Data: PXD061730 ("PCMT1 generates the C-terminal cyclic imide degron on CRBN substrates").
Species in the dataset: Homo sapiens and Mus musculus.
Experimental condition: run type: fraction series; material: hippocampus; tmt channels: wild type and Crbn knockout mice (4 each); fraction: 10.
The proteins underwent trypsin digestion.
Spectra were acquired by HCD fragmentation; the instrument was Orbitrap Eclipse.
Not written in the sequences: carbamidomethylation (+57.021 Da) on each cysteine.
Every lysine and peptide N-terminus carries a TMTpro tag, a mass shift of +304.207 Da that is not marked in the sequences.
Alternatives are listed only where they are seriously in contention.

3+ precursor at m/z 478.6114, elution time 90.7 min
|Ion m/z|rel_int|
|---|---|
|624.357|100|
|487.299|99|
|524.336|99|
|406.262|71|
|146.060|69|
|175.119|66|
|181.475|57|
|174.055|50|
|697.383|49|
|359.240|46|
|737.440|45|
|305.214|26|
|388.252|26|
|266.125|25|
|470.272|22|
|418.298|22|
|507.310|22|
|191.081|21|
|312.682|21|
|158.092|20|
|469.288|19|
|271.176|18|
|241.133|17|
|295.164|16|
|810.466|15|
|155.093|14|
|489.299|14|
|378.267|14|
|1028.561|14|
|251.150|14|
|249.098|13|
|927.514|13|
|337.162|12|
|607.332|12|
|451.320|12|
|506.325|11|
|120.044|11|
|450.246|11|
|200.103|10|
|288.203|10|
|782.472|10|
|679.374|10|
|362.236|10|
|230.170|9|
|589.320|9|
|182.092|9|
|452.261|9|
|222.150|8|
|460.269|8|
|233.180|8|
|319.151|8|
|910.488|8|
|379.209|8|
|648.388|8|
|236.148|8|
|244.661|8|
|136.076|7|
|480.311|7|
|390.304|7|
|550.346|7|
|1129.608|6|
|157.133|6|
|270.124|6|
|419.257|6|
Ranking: {"TTW(+3.99)LHQALR": "90%"}
Modified residues: oxidation to kynurenine on W3
Theoretical neutral mass: 1432.8111 Da
Mass error: +0.9 ppm
Intensity explained: 58%
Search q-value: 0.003
Annotated peaks:
y1+	175.119
y2+	288.203
y3+	359.240
y4+	487.299
y5+	624.357
y5++	312.682
y6+	737.440
y7+	927.514
y8+	1028.561
b1+	406.262
b2+	507.310
b3+	697.383
b4+	810.466
y1-NH3+	158.092
y2-NH3+	271.176
y4-H2O+	469.288
y4-NH3+	470.272
y5-NH3+	607.332
y7-NH3+	910.488
b2-H2O+	489.299
b3-H2O+	679.374
a1+	378.267
a4+	782.472
internal QA	200.103
internal LH	251.150
internal HQ	266.125
internal HQA	337.162
internal LHQ	379.209
internal LHQA	450.246
whole tag	305.214